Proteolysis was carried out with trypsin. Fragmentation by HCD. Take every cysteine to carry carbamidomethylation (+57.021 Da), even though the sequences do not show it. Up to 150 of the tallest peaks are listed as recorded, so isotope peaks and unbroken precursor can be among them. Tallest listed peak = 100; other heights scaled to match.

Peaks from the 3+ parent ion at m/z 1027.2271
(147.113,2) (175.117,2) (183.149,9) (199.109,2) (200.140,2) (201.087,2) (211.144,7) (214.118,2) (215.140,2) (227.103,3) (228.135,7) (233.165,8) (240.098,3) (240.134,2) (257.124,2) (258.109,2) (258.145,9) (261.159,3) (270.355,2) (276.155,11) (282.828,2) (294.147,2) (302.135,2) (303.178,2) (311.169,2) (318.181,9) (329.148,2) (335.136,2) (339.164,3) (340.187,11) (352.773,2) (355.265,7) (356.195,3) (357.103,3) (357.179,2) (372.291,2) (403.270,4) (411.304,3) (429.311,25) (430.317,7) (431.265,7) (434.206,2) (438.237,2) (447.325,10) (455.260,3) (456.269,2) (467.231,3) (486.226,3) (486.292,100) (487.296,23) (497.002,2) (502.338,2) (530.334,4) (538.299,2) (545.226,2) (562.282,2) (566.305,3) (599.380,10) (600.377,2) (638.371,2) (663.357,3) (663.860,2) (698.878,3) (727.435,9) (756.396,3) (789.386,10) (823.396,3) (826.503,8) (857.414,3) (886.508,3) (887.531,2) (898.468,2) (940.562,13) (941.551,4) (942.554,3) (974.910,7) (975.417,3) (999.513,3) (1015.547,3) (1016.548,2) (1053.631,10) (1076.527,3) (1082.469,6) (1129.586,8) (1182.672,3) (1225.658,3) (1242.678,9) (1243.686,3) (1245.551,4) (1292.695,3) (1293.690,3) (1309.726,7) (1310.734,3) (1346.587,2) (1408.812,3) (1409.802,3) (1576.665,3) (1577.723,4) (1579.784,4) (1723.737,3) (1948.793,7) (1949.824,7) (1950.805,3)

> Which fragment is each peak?
y1 at 147.113 | int(IP-CO) at 183.149 | int(NL-CO) at 200.140 | int(AE) at 201.087 | int(IP) at 211.144 | int(NV) at 214.118 | int(LT) at 215.140 | int(NL) at 228.135 | a2 at 233.165 | int(EQ-H2O) at 240.098 | int(QQ) at 257.124 | int(EQ) at 258.109 | y2-H2O at 258.145 | b2 at 261.159 | y2 at 276.155 | int(TAE) at 302.135 | b3 at 318.181 | int(AEQ) at 329.148 | int(ENL-H2O) at 339.164 | int(PIE) at 340.187 | int(QVQ) at 356.195 | int(ENL) at 357.179 | a4 at 403.270 | b4 at 431.265 | int(QLNV) at 455.260 | y4 at 486.292 | y4 isotope at 487.296 | a5 at 502.338 | b5 at 530.334 | y5 at 599.380 | y6 at 727.435 | b7-NH3 at 756.396 | y7 at 826.503 | b8 at 886.508 | b9 at 1015.547 | b9 isotope at 1016.548 | y9 at 1053.631 | b10 at 1129.586 | b11-NH3 at 1225.658 | b11 at 1242.678 | b11 isotope at 1243.686 | y12 at 1408.812

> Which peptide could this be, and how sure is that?
FIGLVENLENLTAEQVQQLNVQIPIEK - 99%